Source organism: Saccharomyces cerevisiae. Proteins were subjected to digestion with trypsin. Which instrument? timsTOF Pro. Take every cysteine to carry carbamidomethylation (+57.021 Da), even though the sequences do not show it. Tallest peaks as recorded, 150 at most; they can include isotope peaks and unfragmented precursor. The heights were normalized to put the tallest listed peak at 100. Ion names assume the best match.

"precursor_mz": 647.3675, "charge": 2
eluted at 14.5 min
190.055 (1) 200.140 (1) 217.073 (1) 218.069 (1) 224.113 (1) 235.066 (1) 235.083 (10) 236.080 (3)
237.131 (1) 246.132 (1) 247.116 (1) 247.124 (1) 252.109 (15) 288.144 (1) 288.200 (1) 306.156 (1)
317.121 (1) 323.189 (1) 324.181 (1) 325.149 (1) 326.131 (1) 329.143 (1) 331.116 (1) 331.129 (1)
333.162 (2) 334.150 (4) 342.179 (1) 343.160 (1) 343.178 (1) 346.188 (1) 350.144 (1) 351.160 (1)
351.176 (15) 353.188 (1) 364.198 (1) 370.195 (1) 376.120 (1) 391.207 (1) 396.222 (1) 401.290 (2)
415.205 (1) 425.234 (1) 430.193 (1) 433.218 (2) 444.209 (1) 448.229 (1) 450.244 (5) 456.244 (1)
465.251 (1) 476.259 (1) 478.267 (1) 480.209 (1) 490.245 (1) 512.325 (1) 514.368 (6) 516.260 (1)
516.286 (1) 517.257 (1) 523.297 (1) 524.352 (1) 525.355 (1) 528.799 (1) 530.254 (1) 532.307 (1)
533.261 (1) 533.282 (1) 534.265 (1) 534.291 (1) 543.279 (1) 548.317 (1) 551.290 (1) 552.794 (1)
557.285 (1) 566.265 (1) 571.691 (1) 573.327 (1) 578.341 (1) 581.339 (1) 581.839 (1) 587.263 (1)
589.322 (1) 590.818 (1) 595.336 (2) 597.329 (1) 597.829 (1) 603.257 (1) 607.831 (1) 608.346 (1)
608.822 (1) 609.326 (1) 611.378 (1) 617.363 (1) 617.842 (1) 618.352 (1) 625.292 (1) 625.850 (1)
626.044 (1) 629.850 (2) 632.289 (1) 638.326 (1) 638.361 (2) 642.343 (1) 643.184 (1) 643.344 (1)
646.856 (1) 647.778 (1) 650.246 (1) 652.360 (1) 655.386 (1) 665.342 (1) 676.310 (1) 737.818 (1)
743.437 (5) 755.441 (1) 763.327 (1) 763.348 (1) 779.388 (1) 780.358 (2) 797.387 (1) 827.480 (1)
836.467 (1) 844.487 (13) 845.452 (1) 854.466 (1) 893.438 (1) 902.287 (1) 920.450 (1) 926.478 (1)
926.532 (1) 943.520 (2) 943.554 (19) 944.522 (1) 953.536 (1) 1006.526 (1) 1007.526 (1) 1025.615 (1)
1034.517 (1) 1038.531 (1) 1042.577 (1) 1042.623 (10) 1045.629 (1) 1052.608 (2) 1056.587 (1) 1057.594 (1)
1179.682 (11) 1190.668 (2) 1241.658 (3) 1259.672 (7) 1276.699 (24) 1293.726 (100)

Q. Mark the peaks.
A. 288.200 = y2 +LR; 401.290 = y3 +L; 514.368 = y4 +L; 743.437 = y6 +ND; 844.487 = y7 +T; 943.554 = y8 +V; 1042.623 = y9 +V; 1179.682 = y10 +H; 252.109 = b2 +NH; 351.176 = b3 +V; 450.244 = b4 +V; 551.290 = b5 +T; 780.358 = b7 +ND; 893.438 = b8 +L; 1006.526 = b9 +L; 926.532 = y8-NH3; 581.339 = y10-H2O²⁺; 235.083 = b2-NH3; 334.150 = b3-NH3; 433.218 = b4-NH3; 533.282 = b5-H2O; 224.113 = a2; 523.297 = a5; 638.361 = precursor-H2O²⁺; 1293.726 = precursor; 343.160 = int. NDL; 430.193 = int. VTND; 444.209 = int. TNDL; 456.244 = int. NDLL; 581.839 = y10-H2O²⁺+i; 1007.526 = b9+i

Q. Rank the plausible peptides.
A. NHVVTNDLLLR
Conf.: 99%

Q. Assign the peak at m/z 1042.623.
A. The ion y9 gives the peak at m/z 1042.623; it corresponds to the last 9 residues (VVTNDLLLR), charge 1+.

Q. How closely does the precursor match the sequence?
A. Calculated m/z: 647.3673; error: +0.3 ppm.

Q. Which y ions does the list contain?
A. y2, y3, y4, y6, y7, y8, y9 and y10.

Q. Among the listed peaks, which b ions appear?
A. b2, b3, b4, b5, b7, b8 and b9.